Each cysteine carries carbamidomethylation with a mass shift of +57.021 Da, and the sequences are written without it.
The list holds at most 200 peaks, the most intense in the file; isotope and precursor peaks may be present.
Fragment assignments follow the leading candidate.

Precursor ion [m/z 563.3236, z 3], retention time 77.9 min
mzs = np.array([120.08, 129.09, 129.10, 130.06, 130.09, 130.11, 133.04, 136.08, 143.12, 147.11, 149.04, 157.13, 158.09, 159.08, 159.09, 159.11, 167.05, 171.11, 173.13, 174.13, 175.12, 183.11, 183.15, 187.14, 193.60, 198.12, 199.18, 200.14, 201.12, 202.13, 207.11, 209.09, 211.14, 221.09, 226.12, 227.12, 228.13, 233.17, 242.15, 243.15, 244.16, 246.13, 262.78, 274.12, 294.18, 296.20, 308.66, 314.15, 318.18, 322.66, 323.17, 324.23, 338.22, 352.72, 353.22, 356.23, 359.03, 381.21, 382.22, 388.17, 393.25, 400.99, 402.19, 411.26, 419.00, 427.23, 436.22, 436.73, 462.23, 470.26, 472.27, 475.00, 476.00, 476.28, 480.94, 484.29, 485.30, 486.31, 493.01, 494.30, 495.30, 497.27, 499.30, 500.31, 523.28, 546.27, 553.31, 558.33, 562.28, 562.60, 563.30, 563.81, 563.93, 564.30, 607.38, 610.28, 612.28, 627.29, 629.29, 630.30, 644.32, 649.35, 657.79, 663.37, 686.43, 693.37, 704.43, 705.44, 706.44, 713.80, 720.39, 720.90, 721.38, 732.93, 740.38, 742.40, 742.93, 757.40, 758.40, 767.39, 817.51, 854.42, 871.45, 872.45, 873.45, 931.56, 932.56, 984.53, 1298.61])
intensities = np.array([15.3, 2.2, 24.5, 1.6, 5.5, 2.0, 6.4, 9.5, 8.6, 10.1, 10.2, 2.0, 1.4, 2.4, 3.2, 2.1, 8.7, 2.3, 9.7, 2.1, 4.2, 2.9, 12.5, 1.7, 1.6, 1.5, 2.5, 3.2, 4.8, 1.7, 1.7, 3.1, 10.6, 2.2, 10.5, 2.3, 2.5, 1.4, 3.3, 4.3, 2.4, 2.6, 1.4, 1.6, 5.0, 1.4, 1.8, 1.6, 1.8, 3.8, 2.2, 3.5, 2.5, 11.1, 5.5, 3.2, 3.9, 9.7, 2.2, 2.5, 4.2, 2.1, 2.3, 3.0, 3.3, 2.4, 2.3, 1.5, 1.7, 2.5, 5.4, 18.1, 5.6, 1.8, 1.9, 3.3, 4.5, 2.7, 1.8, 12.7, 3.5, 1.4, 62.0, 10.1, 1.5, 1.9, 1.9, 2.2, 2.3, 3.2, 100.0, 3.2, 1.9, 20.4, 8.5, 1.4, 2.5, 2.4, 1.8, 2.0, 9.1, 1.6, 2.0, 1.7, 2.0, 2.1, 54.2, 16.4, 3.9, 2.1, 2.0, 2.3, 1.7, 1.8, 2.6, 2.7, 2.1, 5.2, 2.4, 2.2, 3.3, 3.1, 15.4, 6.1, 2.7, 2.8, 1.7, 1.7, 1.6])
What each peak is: 147.11 y1, 294.18 y2, 381.21 y3, 494.30 y4, 607.38 y5, 704.43 y6, 352.72 y6^2, 817.51 y7, 931.56 y8, 243.15 b2, 356.23 b3, 484.29 b4, 644.32 b5, 322.66 b5^2, 757.40 b6, 871.45 b7, 436.22 b7^2, 984.53 b8, 129.10 y1-H2O, 130.09 y1-NH3, 476.28 y4-H2O, 686.43 y6-H2O, 226.12 b2-NH3, 338.22 b3-H2O, 627.29 b5-NH3, 314.15 b5-NH3^2, 740.38 b6-NH3, 854.42 b7-NH3, 324.23 internal-IPI, 388.17 internal-CLN, 411.26 internal-PILS, 558.33 internal-PILSF, 120.08 imm(F), 133.04 imm(C(cam)), 130.11 y1-H2O isotope, 227.12 b2-NH3 isotope, 353.22 y6^2 isotope, 382.22 y3 isotope, 495.30 y4 isotope, 705.44 y6 isotope, 706.44 y6 2nd isotope, 758.40 b6 isotope, 872.45 b7 isotope, 873.45 b7 2nd isotope, 932.56 y8 isotope
ID: NKLQCLNIPILSFK - 99%
Theoretical neutral mass: 1686.9491 Da
Intensity explained: 40%
Backbone bonds with an ion: 12 of 13

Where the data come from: The sample analysed here came from Dicentrarchus labrax. Conditions of this sample: material: blood serum. Digestion: trypsin. Instrument for these spectra: Orbitrap Exploris 480.